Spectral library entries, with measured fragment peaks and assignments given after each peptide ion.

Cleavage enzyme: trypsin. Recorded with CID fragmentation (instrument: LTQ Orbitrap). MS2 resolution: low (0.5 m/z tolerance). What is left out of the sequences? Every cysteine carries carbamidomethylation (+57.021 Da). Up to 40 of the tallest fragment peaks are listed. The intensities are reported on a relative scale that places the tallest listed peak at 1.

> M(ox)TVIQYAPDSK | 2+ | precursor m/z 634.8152
• 234.2 — 0.17 = y2
• 249.1 — 0.16 = b2
• 304.3 — 0.07
• 330.3 — 0.07 = b3-H2O
• 348.2 — 0.28 = b3
• 428.3 — 0.08 = y4-H2O
• 443.4 — 0.08 = b4-H2O
• 446.4 — 1.00 = y4
• 461.4 — 0.13 = b4
• 517.3 — 0.45 = y5
• 539.5 — 0.05
• 542.1 — 0.07
• 571.4 — 0.10 = b5-H2O
• 589.3 — 0.08 = b5
• 593.8 — 0.07
• 602.8 — 0.11
• 604.4 — 0.09
• 613.0 — 0.09
• 614.3 — 0.06
• 615.2 — 0.06
• 617.1 — 0.19
• 625.3 — 0.09
• 625.9 — 0.94 = precursor-H2O++
• 680.3 — 0.44 = y6
• 695.5 — 0.09
• 734.4 — 0.18 = b6-H2O
• 752.5 — 0.14 = b6
• 759.1 — 0.07
• 769.5 — 0.06
• 790.6 — 0.09
• 791.5 — 0.13 = y7-NH3
• 805.5 — 0.32 = b7-H2O
• 806.4 — 0.06
• 808.5 — 0.42 = y7
• 823.4 — 0.38 = b7
• 830.9 — 0.06
• 921.6 — 0.77 = y8
• 922.7 — 0.06 = y8 iso1
• 1017.5 — 0.09 = b9-H2O
• 1020.7 — 0.28 = y9
Confidence: 0.99

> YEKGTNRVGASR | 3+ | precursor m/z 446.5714
• 129.1 — 0.04
• 136.1 — 0.09 = Y immonium
• 202.2 — 0.05
• 265.2 — 0.16 = a2
• 293.2 — 0.10 = b2
• 320.2 — 0.04
• 343.7 — 0.22
• 347.8 — 0.10
• 349.3 — 0.33 = y10+++
• 380.3 — 0.08 = y7++
• 385.8 — 0.04
• 386.5 — 0.19
• 390.2 — 0.05 = y4
• 393.8 — 0.05
• 398.1 — 0.05
• 420.3 — 0.09
• 421.4 — 0.09
• 425.5 — 0.15 = b7++
• 428.6 — 0.04
• 429.5 — 0.04
• 431.1 — 0.19 = y8++
• 431.9 — 0.05
• 434.9 — 0.37
• 437.3 — 0.13
• 450.6 — 0.07
• 459.4 — 0.67 = y9++
• 460.3 — 0.07
• 486.8 — 0.04
• 489.4 — 0.06 = y5
• 491.5 — 0.04
• 514.1 — 0.11
• 515.0 — 0.09
• 523.3 — 1.00 = y10++
• 524.2 — 0.50
• 559.8 — 0.07
• 562.2 — 0.04
• 570.0 — 0.14
• 579.3 — 0.04 = b5
• 588.0 — 0.31 = y11++
• 592.0 — 0.04
Confidence: 0.99

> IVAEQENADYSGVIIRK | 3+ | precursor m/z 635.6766
• 213.2 — 0.02
• 461.2 — 0.02
• 468.4 — 0.02
• 485.0 — 0.02
• 494.1 — 0.01
• 498.5 — 0.02 = y13+++
• 523.1 — 0.02
• 534.4 — 0.02
• 559.3 — 0.02
• 561.5 — 0.02
• 565.2 — 0.09 = y15+++
• 585.5 — 0.01
• 598.1 — 0.01
• 600.3 — 0.01
• 604.6 — 0.02
• 608.7 — 0.02
• 614.9 — 0.02
• 617.6 — 0.02
• 618.5 — 0.05 = y11++
• 624.9 — 0.02
• 626.7 — 0.04
• 682.9 — 0.06 = y12++
• 710.9 — 0.01
• 711.6 — 0.02
• 738.6 — 0.03
• 747.0 — 0.11 = y13++
• 760.6 — 0.02
• 796.7 — 0.01
• 802.7 — 0.02
• 811.6 — 0.13 = y14++
• 829.3 — 0.03
• 838.6 — 0.03
• 840.9 — 0.03
• 847.1 — 1.00 = y15++
• 853.7 — 0.02
• 867.6 — 0.02
• 896.5 — 0.04 = y16++
• 897.3 — 0.01
• 935.7 — 0.02 = y8
• 968.4 — 0.02
Confidence: 0.99

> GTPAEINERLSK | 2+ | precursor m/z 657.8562
• 298.3 — 0.02
• 438.2 — 0.02 = b5-H2O
• 471.0 — 0.05
• 495.0 — 0.02 = y8++
• 503.5 — 0.05 = y4
• 505.7 — 0.02
• 514.9 — 0.02
• 551.3 — 0.02 = b6-H2O
• 561.4 — 0.02
• 570.2 — 0.11 = y10-H2O++
• 571.0 — 0.03
• 576.2 — 0.02
• 579.1 — 1.00 = y10++
• 584.8 — 0.02
• 626.8 — 0.02
• 627.5 — 0.02
• 632.4 — 0.02 = y5
• 635.9 — 0.05
• 636.5 — 0.03
• 639.8 — 0.06
• 640.6 — 0.10
• 645.3 — 0.02
• 646.1 — 0.02
• 649.1 — 0.54 = precursor-H2O++
• 746.5 — 0.09 = y6
• 747.7 — 0.03 = y6 iso1
• 859.6 — 0.08 = y7
• 860.6 — 0.03 = y7 iso1
• 968.6 — 0.03 = b9
• 988.6 — 0.05 = y8
• 989.5 — 0.02 = y8 iso1
• 1010.6 — 0.02
• 1059.8 — 0.02 = y9
• 1081.6 — 0.02 = b10
• 1082.5 — 0.02 = b10 iso1
• 1139.5 — 0.02
• 1140.7 — 0.02 = a11
• 1150.9 — 0.02
• 1156.8 — 0.04 = y10
• 1168.7 — 0.04 = b11
Confidence: 0.99

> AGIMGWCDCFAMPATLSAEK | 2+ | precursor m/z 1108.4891
• 347.4 — 0.03
• 434.3 — 0.06 = y4
• 616.4 — 0.03 = b6
• 670.6 — 0.03
• 798.6 — 0.07 = y8-H2O
• 816.5 — 1.00 = y8
• 817.7 — 0.21 = y8 iso1
• 891.4 — 0.04 = b8
• 894.4 — 0.04
• 947.6 — 0.27 = y9
• 948.7 — 0.11 = y9 iso1
• 987.9 — 0.03 = y17++
• 988.7 — 0.04
• 1018.7 — 0.17 = y10
• 1019.5 — 0.03 = y10 iso1
• 1026.6 — 0.03
• 1051.2 — 0.03
• 1165.5 — 0.05 = y11
• 1166.7 — 0.03 = y11 iso1
• 1198.4 — 0.03 = b10
• 1251.6 — 0.05 = b11-H2O
• 1252.6 — 0.03 = b11-H2O iso1
• 1269.5 — 0.10 = b11
• 1299.2 — 0.03
• 1325.7 — 0.08 = y12
• 1326.7 — 0.04 = y12 iso1
• 1373.7 — 0.04
• 1382.5 — 0.15 = b12-H2O
• 1383.5 — 0.07 = b12-H2O iso1
• 1400.4 — 0.32 = b12
• 1401.6 — 0.12 = b12 iso1
• 1440.7 — 0.09 = y13
• 1441.6 — 0.05 = y13 iso1
• 1600.6 — 0.17 = y14
• 1601.6 — 0.06 = y14 iso1
• 1764.7 — 0.04 = b16-H2O
• 1765.7 — 0.03 = b16-H2O iso1
• 1782.8 — 0.04 = b16
• 1783.7 — 0.04 = b16 iso1
• 1869.8 — 0.02 = b17
Confidence: 0.99

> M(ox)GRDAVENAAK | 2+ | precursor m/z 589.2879
• 403.3 — 0.07 = y4
• 434.9 — 0.05
• 437.3 — 0.13
• 445.5 — 0.09 = b8++
• 458.4 — 0.04 = b4-H2O
• 459.8 — 0.06
• 466.9 — 0.09
• 474.7 — 0.05
• 476.3 — 0.07 = b4
• 480.7 — 0.06
• 490.0 — 0.05
• 494.3 — 0.04
• 503.1 — 0.08
• 524.8 — 0.05
• 532.4 — 0.05 = y5
• 548.6 — 0.09
• 549.4 — 0.06
• 557.3 — 1.00
• 558.1 — 0.31
• 559.4 — 0.08
• 563.0 — 0.06
• 567.8 — 0.05
• 571.4 — 0.11
• 572.3 — 0.05
• 580.3 — 0.14 = precursor-H2O++
• 581.3 — 0.16 = precursor-NH3++
• 620.4 — 0.09
• 628.4 — 0.04 = b6-H2O
• 631.5 — 0.08 = y6
• 636.6 — 0.09
• 646.4 — 0.05 = b6
• 702.7 — 0.04
• 711.6 — 0.04
• 775.4 — 0.13 = b7
• 801.6 — 0.06
• 889.6 — 0.04 = b8
• 933.3 — 0.07
• 960.6 — 0.05 = b9
• 967.6 — 0.06
• 1032.6 — 0.09
Confidence: 0.99